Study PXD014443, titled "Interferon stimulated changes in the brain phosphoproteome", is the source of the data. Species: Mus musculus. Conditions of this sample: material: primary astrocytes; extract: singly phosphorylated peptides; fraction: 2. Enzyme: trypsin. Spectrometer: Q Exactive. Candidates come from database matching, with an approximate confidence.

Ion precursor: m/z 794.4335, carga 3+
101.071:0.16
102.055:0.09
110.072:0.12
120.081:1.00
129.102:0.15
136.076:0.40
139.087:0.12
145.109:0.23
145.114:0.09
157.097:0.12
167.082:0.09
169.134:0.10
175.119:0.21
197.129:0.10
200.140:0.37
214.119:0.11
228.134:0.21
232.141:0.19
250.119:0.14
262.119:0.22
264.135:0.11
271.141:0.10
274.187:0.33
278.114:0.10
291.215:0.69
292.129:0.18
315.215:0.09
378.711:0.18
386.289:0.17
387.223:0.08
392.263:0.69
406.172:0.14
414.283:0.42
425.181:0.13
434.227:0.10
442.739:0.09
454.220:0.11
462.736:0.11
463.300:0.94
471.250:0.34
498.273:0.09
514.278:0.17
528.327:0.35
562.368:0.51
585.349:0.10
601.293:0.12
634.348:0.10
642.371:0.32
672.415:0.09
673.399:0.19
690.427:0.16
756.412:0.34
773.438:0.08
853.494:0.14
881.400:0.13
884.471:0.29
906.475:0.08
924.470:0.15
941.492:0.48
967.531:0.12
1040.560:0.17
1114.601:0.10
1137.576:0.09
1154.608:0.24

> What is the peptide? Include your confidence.
(itraq4)-LGVNNNQGVNIFNYQVATK(itraq4) (99%)

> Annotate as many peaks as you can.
{"immonium Q": 101.071, "immonium F": 120.081, "int(GV-CO)": 129.102, "immonium Y": 136.076, "intact tag": 145.109, "int(GV)": 157.097, "int(NI-CO)": 200.140, "int(VN)": 214.119, "int(NI)": 228.134, "int(NY-CO)": 250.119, "int(FN)": 262.119, "int(YQ-CO)": 264.135, "int(GVN)": 271.141, "y1-NH3": 274.187, "int(NY)": 278.114, "y1": 291.215, "int(YQ)": 292.129, "b2": 315.215, "a3": 386.289, "y2": 392.263, "int(NYQ)": 406.172, "b3": 414.283, "int(FNY)": 425.181, "y3": 463.300, "b4": 528.327, "y4": 562.368, "b5": 642.371, "y5-H2O": 672.415, "y5-NH3": 673.399, "y5": 690.427, "b6": 756.412, "y6": 853.494, "b7": 884.471, "b8-NH3": 924.470, "b8": 941.492, "y7": 967.531, "b9": 1040.560, "y8": 1114.601, "b10-NH3": 1137.576, "b10": 1154.608}